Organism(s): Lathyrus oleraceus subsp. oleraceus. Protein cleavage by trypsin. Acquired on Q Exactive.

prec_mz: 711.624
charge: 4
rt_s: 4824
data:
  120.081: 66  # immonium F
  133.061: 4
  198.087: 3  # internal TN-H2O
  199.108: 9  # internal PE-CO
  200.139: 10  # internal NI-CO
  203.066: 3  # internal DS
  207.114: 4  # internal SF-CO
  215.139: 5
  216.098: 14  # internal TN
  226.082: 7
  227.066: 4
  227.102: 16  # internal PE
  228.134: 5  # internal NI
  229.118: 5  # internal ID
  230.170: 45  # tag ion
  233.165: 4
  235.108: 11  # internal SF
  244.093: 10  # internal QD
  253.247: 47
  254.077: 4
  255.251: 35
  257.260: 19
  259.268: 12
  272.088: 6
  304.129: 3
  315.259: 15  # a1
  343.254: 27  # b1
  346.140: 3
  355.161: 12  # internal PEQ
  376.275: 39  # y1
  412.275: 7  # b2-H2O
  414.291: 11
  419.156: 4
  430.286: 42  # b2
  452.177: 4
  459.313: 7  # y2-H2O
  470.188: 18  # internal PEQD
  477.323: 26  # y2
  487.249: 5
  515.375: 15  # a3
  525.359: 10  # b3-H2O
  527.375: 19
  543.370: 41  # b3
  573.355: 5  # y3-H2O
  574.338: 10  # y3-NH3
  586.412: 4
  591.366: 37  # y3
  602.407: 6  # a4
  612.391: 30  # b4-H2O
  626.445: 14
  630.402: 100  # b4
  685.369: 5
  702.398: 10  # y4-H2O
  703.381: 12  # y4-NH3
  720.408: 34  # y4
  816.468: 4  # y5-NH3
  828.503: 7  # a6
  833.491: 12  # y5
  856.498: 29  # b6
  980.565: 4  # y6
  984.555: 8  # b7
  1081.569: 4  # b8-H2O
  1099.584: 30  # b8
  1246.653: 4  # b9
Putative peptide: (+229.16)-ISISPEQDFTNIDSSFIENTK(+229.16)
Match confidence: high
PTMs: a TMT 6/10/11-plex tag on the N-terminus and a TMT 6/10/11-plex tag on K21
Theoretical neutral mass: 2842.4642 Da
Intensity explained: 78%
Backbone bonds with an ion: 14 of 20
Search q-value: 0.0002
Protein: TMEM205-like domain-containing protein (KIW84_074683, A0A9D4ZYX6)
Measured neutral mass: 2842.467 Da
Stretches of unproven order: P5-E6, T10-S15